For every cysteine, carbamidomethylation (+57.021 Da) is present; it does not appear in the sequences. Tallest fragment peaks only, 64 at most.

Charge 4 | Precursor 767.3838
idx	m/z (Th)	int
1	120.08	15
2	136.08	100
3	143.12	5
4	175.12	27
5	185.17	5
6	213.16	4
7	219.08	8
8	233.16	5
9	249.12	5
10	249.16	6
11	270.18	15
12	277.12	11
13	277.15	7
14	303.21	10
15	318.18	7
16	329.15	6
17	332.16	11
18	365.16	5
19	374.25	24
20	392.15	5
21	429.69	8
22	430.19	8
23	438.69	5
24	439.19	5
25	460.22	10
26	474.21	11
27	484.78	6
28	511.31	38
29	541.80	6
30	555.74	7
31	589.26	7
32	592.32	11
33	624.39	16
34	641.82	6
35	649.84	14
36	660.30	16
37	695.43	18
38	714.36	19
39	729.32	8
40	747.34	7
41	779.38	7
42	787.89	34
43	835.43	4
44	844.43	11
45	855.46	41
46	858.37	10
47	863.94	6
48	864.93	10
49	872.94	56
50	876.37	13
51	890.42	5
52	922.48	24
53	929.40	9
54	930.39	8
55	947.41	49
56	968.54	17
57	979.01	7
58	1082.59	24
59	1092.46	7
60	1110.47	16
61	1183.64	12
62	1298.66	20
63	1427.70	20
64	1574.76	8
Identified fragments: y1 (175.12) | y2 (303.21) | y3 (374.25) | y4 (511.31) | y5 (624.39) | y6 (695.43) | y7 (855.46) | y8 (968.54) | y8++ (484.78) | y9 (1082.59) | y9++ (541.80) | y10 (1183.64) | y10++ (592.32) | y11 (1298.66) | y11++ (649.84) | y12 (1427.70) | y12++ (714.36) | y13 (1574.76) | y13++ (787.89) | y14++ (844.43) | y15++ (872.94) | y16++ (922.48) | y17++ (979.01) | b2 (219.08) | b3 (332.16) | b4 (460.22) | b5 (589.26) | b6 (660.30) | b7 (747.34) | b8 (876.37) | b9 (947.41) | b10 (1110.47) | y13-NH3++ (779.38) | y14-H2O++ (835.43) | y15-H2O++ (863.94) | b7-H2O (729.32) | b8-H2O (858.37) | b9-H2O (929.40) | b9-NH3 (930.39) | b10-H2O (1092.46) | internal LV-CO (185.17) | internal LV (213.16) | internal FE-CO (249.12) | internal YL-CO (249.16) | internal LVG (270.18) | internal FE (277.12) | internal YL (277.15) | internal GLF (318.18) | internal QEA (329.15) | internal FED (392.15) | F immonium (120.08) | Y immonium (136.08)
Shortlist: {"M(ox)ALQEASEAYLVGLFEDTNLCAIHAKR": 0.99}
PTMs: oxidation on M1 | Matched intensity: 91% | Bonds covered: 25 of 26 | Taxon: Homo sapiens | Observed mass: 3065.506 Da | Order not fixed by the main ion series: M1-A2

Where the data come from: In terms of species, the sample is from Homo sapiens. Sample details: clinical group: histologically normal; time: fetal; material: testis; extract: basic reversed-phase peptide fractionation; method: basic reversed-phase fractionation, LTQ Orbitrap Elite; fraction: 19. MS/MS fragmentation: HCD.